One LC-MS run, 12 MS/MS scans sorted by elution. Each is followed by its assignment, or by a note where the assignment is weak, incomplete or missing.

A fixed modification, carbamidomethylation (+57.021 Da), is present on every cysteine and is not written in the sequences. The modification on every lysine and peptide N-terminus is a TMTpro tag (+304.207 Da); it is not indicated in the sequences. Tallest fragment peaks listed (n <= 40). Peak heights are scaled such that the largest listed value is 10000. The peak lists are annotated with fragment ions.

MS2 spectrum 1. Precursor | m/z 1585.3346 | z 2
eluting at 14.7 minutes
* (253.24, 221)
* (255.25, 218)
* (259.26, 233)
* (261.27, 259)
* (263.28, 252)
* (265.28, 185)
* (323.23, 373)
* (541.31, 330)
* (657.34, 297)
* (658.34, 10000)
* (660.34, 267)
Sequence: no confident match

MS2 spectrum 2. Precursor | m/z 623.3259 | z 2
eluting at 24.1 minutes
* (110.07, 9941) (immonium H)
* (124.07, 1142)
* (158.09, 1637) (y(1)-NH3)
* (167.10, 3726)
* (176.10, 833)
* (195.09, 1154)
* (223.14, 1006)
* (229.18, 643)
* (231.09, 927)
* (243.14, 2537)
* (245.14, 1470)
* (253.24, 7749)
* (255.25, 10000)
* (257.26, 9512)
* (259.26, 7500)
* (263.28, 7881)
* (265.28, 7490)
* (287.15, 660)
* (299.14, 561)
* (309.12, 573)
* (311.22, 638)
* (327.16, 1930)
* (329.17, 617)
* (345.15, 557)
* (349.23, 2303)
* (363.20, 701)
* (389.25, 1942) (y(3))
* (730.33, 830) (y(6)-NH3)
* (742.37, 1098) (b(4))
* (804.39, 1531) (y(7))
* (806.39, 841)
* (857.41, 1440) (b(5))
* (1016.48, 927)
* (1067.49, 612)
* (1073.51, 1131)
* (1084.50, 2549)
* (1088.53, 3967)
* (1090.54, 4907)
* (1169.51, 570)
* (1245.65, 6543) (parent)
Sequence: HGNEDTIR (tentative, 55%)

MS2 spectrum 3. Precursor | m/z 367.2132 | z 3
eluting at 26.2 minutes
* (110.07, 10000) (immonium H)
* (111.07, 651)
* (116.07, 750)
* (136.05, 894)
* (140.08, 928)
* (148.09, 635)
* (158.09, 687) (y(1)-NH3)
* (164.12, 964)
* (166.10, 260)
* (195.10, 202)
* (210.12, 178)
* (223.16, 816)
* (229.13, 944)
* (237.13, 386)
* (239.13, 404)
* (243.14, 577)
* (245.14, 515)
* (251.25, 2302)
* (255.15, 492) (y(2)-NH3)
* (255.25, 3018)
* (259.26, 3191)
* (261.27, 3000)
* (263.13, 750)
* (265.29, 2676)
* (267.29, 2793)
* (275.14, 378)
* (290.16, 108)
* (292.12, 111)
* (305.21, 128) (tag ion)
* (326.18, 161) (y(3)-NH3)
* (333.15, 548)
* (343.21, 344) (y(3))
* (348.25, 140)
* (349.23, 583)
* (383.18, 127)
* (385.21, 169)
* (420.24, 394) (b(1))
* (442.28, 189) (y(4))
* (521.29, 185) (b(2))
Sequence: DTHVAPR (speculative, 30%)

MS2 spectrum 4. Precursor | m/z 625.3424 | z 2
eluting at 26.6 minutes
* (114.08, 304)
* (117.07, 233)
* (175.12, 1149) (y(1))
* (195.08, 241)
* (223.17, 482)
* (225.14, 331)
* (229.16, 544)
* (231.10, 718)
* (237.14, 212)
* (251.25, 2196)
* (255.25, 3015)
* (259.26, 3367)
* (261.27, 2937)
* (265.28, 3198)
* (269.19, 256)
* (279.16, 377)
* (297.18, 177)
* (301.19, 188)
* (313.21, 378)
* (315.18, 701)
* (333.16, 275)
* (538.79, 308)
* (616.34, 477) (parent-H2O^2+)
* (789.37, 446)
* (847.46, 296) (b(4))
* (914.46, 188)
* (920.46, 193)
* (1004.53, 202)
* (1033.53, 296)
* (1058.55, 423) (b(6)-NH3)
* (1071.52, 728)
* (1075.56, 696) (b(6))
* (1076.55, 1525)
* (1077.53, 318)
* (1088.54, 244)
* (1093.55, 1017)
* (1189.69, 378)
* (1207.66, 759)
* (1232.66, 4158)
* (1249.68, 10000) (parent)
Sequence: EQREVER (speculative, 20%); RQEELDR (speculative, 20%)
The fragments do not clearly separate these candidates.

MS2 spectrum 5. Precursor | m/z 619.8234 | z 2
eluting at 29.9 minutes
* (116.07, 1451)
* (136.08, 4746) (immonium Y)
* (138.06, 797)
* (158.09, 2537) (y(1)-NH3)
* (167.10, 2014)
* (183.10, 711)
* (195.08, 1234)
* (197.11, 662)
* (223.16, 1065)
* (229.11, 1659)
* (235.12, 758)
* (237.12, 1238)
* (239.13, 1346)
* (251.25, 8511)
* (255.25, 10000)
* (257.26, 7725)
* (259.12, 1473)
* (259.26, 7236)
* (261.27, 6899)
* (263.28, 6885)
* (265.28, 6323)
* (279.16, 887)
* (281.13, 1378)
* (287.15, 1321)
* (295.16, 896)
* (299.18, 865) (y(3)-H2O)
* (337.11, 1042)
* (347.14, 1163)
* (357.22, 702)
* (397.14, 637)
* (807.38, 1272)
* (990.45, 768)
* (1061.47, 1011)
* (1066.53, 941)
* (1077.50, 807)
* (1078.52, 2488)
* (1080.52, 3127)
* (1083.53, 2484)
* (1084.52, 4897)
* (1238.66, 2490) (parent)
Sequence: QYYYAAR (speculative, 25%); QYQENPR (speculative, 15%)
The fragments do not clearly separate these candidates.

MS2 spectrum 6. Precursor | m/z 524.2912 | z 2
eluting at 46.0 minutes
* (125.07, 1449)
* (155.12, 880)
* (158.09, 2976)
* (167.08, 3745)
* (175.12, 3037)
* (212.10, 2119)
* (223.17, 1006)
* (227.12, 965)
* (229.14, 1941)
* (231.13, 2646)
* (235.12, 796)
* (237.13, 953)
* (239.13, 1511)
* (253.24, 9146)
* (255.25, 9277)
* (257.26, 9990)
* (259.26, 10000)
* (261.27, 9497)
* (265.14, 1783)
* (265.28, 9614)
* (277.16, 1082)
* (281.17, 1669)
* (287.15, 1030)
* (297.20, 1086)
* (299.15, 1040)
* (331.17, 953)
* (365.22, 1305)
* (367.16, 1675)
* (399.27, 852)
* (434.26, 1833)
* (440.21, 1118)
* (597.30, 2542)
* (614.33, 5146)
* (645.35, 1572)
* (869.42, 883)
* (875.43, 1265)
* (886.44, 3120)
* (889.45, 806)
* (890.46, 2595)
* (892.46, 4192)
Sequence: not identified

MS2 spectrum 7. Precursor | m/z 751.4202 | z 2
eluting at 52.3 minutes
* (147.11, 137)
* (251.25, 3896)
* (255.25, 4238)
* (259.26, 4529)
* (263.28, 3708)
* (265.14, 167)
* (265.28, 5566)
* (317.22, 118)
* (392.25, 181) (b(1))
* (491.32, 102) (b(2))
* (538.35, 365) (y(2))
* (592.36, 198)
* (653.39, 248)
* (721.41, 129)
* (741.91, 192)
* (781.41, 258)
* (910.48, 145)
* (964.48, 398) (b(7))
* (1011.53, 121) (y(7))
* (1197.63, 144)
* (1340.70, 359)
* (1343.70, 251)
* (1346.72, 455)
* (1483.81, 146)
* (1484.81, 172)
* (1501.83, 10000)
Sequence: SVGDAETSK (speculative, 35%)

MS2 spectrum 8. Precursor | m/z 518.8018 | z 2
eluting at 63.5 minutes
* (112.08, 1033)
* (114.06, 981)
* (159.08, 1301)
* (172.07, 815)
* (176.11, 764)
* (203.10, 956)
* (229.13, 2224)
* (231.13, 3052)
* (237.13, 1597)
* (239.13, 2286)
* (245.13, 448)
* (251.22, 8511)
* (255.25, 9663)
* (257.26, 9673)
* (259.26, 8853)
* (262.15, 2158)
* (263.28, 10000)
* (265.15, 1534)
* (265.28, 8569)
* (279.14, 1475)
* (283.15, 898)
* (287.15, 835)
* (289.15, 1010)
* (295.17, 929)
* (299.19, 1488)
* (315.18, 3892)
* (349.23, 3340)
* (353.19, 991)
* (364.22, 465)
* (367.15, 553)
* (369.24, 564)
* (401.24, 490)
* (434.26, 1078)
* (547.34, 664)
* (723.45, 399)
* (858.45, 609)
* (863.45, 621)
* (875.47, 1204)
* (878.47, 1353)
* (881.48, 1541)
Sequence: unknown

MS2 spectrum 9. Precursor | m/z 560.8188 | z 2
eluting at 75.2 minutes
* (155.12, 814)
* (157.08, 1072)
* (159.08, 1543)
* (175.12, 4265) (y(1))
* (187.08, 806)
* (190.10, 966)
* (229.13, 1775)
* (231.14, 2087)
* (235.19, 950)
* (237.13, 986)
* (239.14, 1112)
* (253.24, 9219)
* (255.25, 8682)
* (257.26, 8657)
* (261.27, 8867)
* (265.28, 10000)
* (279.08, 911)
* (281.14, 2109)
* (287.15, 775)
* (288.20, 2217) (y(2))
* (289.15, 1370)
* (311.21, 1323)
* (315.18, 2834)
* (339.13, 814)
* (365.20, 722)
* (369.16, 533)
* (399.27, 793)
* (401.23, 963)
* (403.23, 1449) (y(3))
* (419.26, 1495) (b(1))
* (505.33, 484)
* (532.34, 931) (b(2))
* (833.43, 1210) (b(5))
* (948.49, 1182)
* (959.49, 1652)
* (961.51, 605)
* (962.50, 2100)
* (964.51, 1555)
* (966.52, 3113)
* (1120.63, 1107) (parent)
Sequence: NIADDLR (fair, 70%)

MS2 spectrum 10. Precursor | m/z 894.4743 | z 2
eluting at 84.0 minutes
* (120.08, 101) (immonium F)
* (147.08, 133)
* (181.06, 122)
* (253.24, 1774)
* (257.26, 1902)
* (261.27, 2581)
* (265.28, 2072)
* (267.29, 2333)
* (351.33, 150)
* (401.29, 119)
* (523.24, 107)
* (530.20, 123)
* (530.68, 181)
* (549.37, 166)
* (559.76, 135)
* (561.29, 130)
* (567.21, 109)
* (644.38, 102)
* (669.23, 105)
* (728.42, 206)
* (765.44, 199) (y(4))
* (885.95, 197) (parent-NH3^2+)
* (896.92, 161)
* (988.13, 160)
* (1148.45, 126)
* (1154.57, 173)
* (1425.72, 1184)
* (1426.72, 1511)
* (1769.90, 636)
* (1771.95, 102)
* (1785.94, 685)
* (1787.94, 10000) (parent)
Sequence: DNDFLNEGQK (speculative, 30%); DNDFINEGQK (speculative, 30%)
The I/L forms fit the peaks equally well.

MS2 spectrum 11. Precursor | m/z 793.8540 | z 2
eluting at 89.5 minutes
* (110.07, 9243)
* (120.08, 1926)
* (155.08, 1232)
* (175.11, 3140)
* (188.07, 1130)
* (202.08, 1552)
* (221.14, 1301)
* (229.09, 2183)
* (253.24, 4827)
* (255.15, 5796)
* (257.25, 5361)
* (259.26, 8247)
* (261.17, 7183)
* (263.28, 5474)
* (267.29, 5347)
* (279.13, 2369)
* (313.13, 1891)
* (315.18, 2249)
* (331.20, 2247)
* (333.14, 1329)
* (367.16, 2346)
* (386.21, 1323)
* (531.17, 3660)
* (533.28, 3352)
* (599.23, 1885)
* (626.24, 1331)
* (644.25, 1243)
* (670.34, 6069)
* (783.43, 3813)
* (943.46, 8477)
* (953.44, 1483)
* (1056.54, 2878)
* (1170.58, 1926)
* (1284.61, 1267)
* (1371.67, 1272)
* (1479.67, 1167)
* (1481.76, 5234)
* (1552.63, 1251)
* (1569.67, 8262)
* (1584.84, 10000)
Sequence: no confident match

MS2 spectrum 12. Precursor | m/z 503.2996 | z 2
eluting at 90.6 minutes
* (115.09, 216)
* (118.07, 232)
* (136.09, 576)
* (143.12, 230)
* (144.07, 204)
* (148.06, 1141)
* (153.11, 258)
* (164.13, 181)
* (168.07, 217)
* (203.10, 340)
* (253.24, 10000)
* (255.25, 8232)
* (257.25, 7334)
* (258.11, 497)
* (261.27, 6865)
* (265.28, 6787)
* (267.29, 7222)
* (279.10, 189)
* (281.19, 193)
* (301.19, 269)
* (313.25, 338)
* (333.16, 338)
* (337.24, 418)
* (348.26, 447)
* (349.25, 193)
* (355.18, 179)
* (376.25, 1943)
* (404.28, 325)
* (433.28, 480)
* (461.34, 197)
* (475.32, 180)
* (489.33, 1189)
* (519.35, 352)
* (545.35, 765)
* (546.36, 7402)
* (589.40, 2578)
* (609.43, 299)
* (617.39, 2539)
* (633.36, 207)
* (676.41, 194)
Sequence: unassigned

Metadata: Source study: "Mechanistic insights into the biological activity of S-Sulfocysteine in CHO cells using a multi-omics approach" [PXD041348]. The specimen is from Cricetulus griseus. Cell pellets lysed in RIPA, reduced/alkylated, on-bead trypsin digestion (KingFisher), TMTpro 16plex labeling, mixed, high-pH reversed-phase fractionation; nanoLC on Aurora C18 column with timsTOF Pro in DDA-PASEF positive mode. Sample conditions: run type: fraction series; strain: CHO-K1 GS; material: cells; extract: tryptic peptides, high pH reversed-phase fraction; fraction: fraction 1. The enzyme used for digestion was trypsin. Tandem mass spectra were obtained on timsTOF Pro.